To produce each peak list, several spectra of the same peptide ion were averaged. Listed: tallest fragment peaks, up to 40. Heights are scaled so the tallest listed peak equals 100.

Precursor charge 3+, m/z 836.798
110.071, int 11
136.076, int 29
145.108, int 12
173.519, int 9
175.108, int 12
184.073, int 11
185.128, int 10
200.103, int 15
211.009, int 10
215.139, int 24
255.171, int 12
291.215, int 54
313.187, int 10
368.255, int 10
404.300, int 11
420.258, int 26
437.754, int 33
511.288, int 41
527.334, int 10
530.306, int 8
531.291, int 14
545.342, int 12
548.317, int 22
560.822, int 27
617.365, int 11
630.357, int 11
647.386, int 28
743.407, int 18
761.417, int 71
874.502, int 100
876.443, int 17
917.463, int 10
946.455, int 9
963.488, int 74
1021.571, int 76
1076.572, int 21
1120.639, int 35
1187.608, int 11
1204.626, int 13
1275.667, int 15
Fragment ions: 291.22 y1 +K[iTRAQ4plex] | 420.26 y2 +E | 548.32 y3 +Q | 647.39 y4 +V | 963.49 y7 +SND | 1076.57 y8 +I | 1204.63 y9 +Q | 1275.67 y10 +A | 545.34 b4 | 761.42 b6 +SE | 874.50 b7 +L | 1021.57 b8 +F | 1120.64 b9 +V | 530.31 y3-H2O | 531.29 y3-NH3 | 630.36 y4-NH3 | 946.46 y7-NH3 | 1187.61 y9-NH3 | 527.33 b4-H2O | 743.41 b6-H2O | 185.13 internal IA | 200.10 internal AQ | 313.19 internal IAQ | 145.11 whole tag
Best match: [iTRAQ4plex]-LSSISELFVIAQISNDVQEK[iTRAQ4plex]
P(correct): 99%
Also possible: none close
Elemental formula: C106[13C]6H186N26[15N]2O36 | Cleavages seen: 13 of 19 | Order taken from the database: L1-I4, S5-E6, S14-D16

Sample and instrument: The sample was obtained from Plasmodium falciparum. Fragment ions were generated by HCD.